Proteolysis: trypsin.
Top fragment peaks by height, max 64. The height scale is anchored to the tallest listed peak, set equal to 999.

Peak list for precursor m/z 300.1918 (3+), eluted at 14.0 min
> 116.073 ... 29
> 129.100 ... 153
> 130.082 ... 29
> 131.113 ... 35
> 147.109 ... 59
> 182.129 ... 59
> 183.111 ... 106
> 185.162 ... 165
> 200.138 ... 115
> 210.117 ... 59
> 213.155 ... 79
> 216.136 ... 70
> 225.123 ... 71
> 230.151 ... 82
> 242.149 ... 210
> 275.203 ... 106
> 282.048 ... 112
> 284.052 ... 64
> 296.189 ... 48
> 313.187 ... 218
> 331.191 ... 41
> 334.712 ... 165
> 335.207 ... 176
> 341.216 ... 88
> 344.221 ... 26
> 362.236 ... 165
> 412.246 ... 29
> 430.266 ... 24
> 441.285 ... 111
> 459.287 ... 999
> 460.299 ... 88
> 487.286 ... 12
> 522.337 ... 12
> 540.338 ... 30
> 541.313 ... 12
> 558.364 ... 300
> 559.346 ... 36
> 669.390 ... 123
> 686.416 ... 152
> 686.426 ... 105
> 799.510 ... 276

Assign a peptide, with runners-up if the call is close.
- VIQVPSKK: 99%

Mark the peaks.
129.100: y1-H2O+
130.082: y1-NH3+
147.109: y1+
185.162: a2+
213.155: b2+
216.136: internal SK
230.151: y4++
242.149: internal IQ
275.203: y2+
313.187: internal PSK
334.712: y6-H2O++
335.207: y6-NH3++
341.216: b3+
344.221: y3-H2O+
362.236: y3+
412.246: internal VPSK
441.285: y4-H2O+
459.287: y4+
540.338: y5-H2O+
541.313: y5-NH3+
558.364: y5+
669.390: y6-NH3+
686.416: y6+
799.510: y7+

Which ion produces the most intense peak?
m/z 459.287 is due to y4+, that is, the last 4 residues (PSKK), charge 1+.

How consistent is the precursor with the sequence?
That is an error of -12.4 ppm, since the calculated m/z is 300.1955.

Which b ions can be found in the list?
b2 and b3.

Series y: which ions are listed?
y1, y2, y3, y4, y5, y6 and y7.